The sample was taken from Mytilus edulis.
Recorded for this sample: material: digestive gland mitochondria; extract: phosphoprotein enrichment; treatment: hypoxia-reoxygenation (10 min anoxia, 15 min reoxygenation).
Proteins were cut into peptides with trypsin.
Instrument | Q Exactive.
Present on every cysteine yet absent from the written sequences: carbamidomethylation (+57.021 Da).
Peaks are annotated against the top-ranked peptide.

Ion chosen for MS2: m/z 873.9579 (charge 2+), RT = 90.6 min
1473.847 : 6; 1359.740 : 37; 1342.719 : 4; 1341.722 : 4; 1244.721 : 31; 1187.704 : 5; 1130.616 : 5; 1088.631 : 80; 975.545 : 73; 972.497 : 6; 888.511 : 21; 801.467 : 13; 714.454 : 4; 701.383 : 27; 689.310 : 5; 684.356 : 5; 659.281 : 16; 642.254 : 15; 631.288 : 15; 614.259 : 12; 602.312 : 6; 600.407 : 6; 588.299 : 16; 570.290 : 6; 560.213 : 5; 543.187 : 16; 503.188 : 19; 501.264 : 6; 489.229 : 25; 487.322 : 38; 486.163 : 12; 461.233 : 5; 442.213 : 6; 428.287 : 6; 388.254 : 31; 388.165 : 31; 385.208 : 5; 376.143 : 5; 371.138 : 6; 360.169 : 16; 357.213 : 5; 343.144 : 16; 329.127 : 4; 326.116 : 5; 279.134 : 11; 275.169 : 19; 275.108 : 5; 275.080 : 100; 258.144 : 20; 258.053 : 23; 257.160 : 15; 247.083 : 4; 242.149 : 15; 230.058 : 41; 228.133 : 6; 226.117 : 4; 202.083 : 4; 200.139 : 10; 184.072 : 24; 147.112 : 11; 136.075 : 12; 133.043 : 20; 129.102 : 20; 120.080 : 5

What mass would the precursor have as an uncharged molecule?
It comes to 1745.901 Da, via (m/z − 1.00728) × 2.

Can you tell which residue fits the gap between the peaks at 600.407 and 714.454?
Subtraction gives 114.047, which matches the residue mass of asparagine (N) (114.043).

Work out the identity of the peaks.
147.112 is y1, 275.169 is y2, 388.254 is y3, 487.322 is y4, 600.407 is y5, 714.454 is y6, 888.511 is y8, 975.545 is y9, 1088.631 is y10, 1187.704 is y11, 1244.721 is y12, 1359.740 is y13, 275.080 is b2, 388.165 is b3, 503.188 is b4, 560.213 is b5, 659.281 is b6, 129.102 is y1-18, 257.160 is y2-18, 258.144 is y2-17, 1341.722 is y13-18, 1342.719 is y13-17, 258.053 is b2-17, 371.138 is b3-17, 486.163 is b4-17, 543.187 is b5-17, 642.254 is b6-17, 133.043 is a1, 247.083 is a2, 360.169 is a3, 631.288 is a6, 184.072 is int(SN-18), 200.139 is int(NI-28), 202.083 is int(SN), 228.133 is int(NI), 242.149 is int(IQ), 357.213 is int(GVIS), 376.143 is int(SSSN), 385.208 is int(IDGV)

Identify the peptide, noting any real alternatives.
CNIDGVISSSNIVIQK [very strong, 99%]

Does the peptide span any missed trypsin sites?
Missed cleavages: none.

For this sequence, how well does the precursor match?
The expected m/z is 873.9564, making the error +1.8 ppm.

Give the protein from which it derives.
E6.4.1.4A (MEDL_48741, A0A8S3TR18), residues 572 to 587 (not unique: other genes encoding it, 2).